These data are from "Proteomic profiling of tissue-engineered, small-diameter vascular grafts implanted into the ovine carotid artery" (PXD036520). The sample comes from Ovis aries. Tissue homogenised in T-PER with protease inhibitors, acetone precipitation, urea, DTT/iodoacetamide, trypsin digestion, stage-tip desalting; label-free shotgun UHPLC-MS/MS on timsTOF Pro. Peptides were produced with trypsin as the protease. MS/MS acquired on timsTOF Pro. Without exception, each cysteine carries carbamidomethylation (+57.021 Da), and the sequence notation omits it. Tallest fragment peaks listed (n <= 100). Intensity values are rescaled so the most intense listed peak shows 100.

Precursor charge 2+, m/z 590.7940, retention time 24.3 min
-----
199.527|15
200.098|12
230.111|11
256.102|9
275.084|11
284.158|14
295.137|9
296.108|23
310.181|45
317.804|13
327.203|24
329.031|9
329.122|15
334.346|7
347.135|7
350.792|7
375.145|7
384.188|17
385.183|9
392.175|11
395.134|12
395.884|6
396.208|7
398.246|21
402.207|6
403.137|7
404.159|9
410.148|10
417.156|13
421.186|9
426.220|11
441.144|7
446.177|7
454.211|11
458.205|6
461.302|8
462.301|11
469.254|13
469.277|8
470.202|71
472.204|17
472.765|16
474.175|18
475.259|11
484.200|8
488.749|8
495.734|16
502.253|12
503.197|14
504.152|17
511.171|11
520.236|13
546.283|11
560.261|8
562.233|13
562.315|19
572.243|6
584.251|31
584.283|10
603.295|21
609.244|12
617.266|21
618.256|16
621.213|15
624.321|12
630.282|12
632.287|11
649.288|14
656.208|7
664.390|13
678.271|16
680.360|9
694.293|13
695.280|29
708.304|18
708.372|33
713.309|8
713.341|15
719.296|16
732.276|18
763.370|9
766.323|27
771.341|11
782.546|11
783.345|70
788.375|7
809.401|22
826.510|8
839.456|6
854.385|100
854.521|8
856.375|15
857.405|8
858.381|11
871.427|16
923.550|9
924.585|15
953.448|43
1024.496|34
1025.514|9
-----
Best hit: (+43.01)-IAVAAQNCYK
Probability correct: 90%
Other candidates: none close
Calculated monoisotopic mass: 1179.5706 Da | Mass error: +2.4 ppm | Bond coverage: 8 of 9 | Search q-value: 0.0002 | Observed mass: 1179.573 Da
Assignments: y2 = 310.181, b3 = 327.203, int(AAQN) = 385.183, y6(2+) = 392.175, b4 = 398.246, int(QNC) = 403.137, b5 = 469.277, y3 = 470.202, int(AQNC) = 474.175, y4 = 584.251, y5-NH3 = 695.280, y6-NH3 = 766.323, y6 = 783.345, y7 = 854.385, y8 = 953.448, y9 = 1024.496